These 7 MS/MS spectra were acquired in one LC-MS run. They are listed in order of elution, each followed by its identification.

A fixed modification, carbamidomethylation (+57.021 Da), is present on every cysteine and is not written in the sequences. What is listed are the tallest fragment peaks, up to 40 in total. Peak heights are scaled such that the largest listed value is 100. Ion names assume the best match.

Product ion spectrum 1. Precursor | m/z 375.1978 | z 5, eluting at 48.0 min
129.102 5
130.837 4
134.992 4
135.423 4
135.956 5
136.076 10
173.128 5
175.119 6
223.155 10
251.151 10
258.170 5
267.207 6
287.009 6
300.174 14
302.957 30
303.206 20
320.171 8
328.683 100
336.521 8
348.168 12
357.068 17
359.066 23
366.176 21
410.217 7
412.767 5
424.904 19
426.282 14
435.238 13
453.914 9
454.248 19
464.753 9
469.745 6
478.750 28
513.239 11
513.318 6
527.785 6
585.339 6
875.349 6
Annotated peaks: y1 +R at 175.12, y6++ at 300.17, y7++ +G at 328.68, y8++ +Y at 410.22, y12+++ at 424.90, y13+++ +S at 453.91, b2 +HI at 251.15, b3 +D at 366.18, b4 +F at 513.24, b7++ +SLR at 435.24, b8++ +S at 478.75, y7-NH3++ at 320.17, b3-H2O at 348.17, b8-H2O++ at 469.75, a2 at 223.16, Y immonium at 136.08
Best candidate: HIDFSLRSPYGGGRPGR, 0.99
Modified residues: none
Error: -1.3 ppm
Share of listed intensity explained: 57%
Protein: Small ribosomal subunit protein uS4 (RPS9, P46781)

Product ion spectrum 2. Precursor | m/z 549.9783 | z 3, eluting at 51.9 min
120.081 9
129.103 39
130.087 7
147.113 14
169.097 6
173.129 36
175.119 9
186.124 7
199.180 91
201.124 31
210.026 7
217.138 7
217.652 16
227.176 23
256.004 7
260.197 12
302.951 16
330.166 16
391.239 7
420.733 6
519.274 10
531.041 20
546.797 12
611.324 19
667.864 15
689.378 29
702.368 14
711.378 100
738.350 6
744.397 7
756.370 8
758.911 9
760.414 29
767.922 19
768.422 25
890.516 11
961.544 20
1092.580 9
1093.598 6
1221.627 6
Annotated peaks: y1 +K at 147.11, y2 +L at 260.20, y3 +M at 391.24, y7 at 890.52, y8 +A at 961.54, y9 +M at 1092.58, y9++ at 546.80, y10 +E at 1221.63, y10++ at 611.32, y11++ +L at 667.86, y12++ +S at 711.38, y13++ +L at 767.92, b2 +LL at 227.18, y1-H2O at 129.10, y1-NH3 at 130.09, y12-H2O++ at 702.37, y13-H2O++ at 758.91, a2 at 199.18, internal-LS-CO at 173.13, internal-LS at 201.12, internal-SLE at 330.17, y13++ M+1 at 768.42
Best candidate: LLSLEMANKKEMLK, 0.99
Modified residues: none
Error: +1.9 ppm
Share of listed intensity explained: 72%
Protein: Small ribosomal subunit protein uS15m (MRPS15, P82914)

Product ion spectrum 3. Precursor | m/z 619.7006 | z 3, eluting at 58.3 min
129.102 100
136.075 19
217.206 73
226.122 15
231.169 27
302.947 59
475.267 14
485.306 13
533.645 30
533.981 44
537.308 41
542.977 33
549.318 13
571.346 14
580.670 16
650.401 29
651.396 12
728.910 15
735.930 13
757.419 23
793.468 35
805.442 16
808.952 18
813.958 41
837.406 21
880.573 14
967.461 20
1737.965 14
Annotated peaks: y2 +LV at 231.17, b4 at 485.31, b12++ at 728.91, b13++ +G at 757.42, b14++ +L at 813.96, b14-NH3++ at 805.44, Y immonium at 136.08
Best candidate: KIDKYTEVLKTHGLLV, 0.90
Modified residues: none
Error: +1.5 ppm
Share of listed intensity explained: 20%
Protein: Large ribosomal subunit protein uL13 (RPL13A, P40429)

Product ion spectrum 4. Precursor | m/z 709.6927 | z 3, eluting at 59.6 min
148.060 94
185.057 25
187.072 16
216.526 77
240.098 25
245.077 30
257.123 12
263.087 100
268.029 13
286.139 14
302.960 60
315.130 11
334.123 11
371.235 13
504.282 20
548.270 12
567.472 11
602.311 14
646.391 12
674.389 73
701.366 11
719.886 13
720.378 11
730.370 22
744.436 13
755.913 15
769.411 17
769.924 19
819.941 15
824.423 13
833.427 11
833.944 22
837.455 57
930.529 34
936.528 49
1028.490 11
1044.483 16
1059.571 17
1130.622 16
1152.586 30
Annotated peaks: y1 +E at 148.06, y2 +D at 263.09, y3 +A at 334.12, b4 at 504.28, b6 +GI at 674.39, b7 +Y at 837.46, b8 +V at 936.53, b10 +SE at 1152.59, b13++ +KGT at 719.89, b14++ +V at 769.41, y2-H2O at 245.08, a6 at 646.39, internal-AD at 187.07, internal-QQ at 257.12, internal-LDG at 286.14, internal-QAD at 315.13
Best candidate: KFLDGIYVSEKGTVQQADE, 0.99
Modified residues: none
Error: +1.5 ppm
Share of listed intensity explained: 53%
Protein: Large ribosomal subunit protein uL6 (RPL9, P32969)

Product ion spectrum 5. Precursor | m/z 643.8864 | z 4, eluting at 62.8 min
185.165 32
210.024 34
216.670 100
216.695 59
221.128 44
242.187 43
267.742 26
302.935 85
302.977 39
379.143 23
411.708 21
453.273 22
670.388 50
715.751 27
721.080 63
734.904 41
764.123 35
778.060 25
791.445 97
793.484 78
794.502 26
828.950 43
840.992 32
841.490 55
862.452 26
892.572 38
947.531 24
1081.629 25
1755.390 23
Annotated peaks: y13++ at 670.39, y14++ +E at 734.90, y15++ +L at 791.45, y16++ +V at 840.99, y18++ +NV at 947.53, y21+++ +PGL at 721.08, b8 at 793.48, b9 +V at 892.57, y2-H2O at 242.19, y16++ M+1 at 841.49
Best candidate: GLLKPGLNVVLEGPKKAVNDVNGLK, 0.90
Modified residues: none
Error: +2.1 ppm
Share of listed intensity explained: 42%
Protein: Probable rRNA-processing protein EBP2 (EBNA1BP2, Q99848)

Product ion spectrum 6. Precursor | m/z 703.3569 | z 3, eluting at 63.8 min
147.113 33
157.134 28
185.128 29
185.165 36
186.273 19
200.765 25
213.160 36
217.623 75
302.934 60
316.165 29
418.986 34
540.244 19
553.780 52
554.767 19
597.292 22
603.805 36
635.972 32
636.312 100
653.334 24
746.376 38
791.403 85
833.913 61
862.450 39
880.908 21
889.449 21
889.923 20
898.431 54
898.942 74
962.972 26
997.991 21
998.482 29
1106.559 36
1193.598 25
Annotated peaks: y1 +K at 147.11, y4 +MMM at 540.24, y14++ at 833.91, y15++ +E at 898.43, y17++ +AQ at 997.99, b2 +LA at 185.13, b11++ at 636.31, y15-H2O++ at 889.45, y15-NH3++ at 889.92, a2 at 157.13
Best candidate: LAQEEESEAKRLAIMMMK, 0.90
Modified residues: none
Error: +0.6 ppm
Share of listed intensity explained: 31%
Protein: Pescadillo homolog (PES1, O00541)

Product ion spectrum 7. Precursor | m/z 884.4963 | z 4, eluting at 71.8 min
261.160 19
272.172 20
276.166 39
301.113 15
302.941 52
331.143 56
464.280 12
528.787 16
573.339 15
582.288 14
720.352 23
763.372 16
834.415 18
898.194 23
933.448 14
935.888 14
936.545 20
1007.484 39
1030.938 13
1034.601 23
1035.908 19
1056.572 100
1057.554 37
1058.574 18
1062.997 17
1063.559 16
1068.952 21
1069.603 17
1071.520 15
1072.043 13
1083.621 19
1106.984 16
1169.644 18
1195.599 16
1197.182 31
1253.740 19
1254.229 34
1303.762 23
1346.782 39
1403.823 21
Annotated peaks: y2 +PR at 272.17, y5 +TTV at 573.34, y10 at 1056.57, y10++ at 528.79, y11 +I at 1169.64, y20++ at 1083.62, y22++ +NL at 1197.18, y23++ +L at 1253.74, y25++ +SV at 1346.78, y25+++ at 898.19, y26+++ +L at 935.89, y29+++ +DAN at 1035.91, y30+++ +V at 1068.95, b3 +GCI at 331.14, internal-DAN at 301.11
Best candidate: GCIVDANLSVLNLVIVKKGEKDIPGLTDTTVPR, 0.90
Modified residues: only the fixed ones
Error: +2.0 ppm
Share of listed intensity explained: 44%
Protein: Small ribosomal subunit protein eS6 (RPS6, P62753)

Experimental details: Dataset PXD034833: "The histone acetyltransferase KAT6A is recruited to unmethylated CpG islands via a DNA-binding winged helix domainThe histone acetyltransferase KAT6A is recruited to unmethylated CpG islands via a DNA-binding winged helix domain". Organism(s): Homo sapiens. Affinity purification–mass spectrometry to identify interaction partners of the histone acetyltransferase KAT6A. FLAG-HA-tagged wild-type KAT6A, a winged helix WH1 KQ-AA DNA-binding mutant and a FLAG-HA-GFP control were stably expressed in HEK293 cells and immunoprecipitated, in biological triplicates. Sample conditions: strain: HEK293; material: cells; extract: FLAG immunoprecipitation. The protein sample was treated with trypsin for digestion. MS instrument: Q Exactive HF | fragmentation: HCD.